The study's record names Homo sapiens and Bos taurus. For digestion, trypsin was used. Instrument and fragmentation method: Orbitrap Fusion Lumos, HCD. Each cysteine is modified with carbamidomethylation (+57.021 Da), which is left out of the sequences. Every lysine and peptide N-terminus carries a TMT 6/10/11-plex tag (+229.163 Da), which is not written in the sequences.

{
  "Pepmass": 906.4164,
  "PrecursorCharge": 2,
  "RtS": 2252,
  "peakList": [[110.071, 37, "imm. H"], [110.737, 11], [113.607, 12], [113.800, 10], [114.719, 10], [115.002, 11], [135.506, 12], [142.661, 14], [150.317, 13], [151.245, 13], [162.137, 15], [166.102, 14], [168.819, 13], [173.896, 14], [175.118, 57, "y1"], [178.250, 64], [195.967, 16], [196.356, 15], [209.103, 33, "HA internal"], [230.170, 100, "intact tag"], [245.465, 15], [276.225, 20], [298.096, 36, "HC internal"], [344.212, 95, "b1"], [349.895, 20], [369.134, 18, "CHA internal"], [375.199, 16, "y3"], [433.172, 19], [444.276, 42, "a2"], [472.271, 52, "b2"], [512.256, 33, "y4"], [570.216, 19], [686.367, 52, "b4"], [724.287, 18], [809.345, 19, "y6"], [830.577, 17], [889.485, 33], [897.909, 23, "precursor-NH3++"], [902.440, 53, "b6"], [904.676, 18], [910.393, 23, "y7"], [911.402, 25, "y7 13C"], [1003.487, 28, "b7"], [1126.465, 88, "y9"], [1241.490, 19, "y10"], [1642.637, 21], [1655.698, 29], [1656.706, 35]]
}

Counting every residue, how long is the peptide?
Its length is 13 residues.

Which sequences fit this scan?
NQVDSETHCHAER (confident)